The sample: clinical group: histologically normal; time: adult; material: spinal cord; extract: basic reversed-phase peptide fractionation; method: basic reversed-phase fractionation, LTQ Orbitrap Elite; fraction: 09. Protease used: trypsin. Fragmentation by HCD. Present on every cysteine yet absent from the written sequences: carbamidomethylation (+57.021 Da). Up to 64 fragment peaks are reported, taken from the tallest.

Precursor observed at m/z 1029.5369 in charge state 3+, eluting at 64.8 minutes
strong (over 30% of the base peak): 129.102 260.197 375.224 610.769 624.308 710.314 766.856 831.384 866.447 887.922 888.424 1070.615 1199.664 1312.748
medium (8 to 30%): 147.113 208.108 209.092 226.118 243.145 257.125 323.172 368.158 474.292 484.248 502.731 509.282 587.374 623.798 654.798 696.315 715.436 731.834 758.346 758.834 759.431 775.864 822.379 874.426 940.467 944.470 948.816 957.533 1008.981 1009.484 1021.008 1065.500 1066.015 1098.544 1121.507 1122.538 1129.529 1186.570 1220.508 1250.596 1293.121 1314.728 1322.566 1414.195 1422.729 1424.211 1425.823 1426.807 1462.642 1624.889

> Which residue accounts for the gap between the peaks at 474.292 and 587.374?
The gap equals 113.082 and corresponds to leucine or isoleucine (L/I), which has a residue mass of 113.084.

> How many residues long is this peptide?
Residue count: 28.

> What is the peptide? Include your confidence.
KNPPSARN[Deamidated]GGHETDAQILELNQQLVDLK 99%

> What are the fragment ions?
- y1-H2O, 129.10
- y1, 147.11
- b2-NH3, 226.12
- b2, 243.15
- int QQ, 257.13
- y2, 260.20
- b3-NH3, 323.17
- int HET, 368.16
- y3, 375.22
- y4, 474.29
- int LNQQ, 484.25
- int PPSAR, 509.28
- y5, 587.37
- b12(2+), 623.80
- int PPSARN[Deamidated], 624.31
- y6, 715.44
- b14(2+), 731.83
- b15-H2O(2+), 758.35
- b15-NH3(2+), 758.83
- b16-H2O(2+), 822.38
- b16(2+), 831.38
- b8, 866.45
- b17(2+), 887.92
- b17(2+) iso1, 888.42
- b18(2+), 944.47
- y26(3+), 948.82
- y8, 957.53
- b19(2+), 1008.98
- b19(2+) iso1, 1009.48
- y9, 1070.62
- b21(2+), 1122.54
- b22(2+), 1186.57
- y10, 1199.66
- b23(2+), 1250.60
- y11, 1312.75
- b26(2+), 1414.20
- y26(2+), 1422.73
- y12, 1425.82
- b14, 1462.64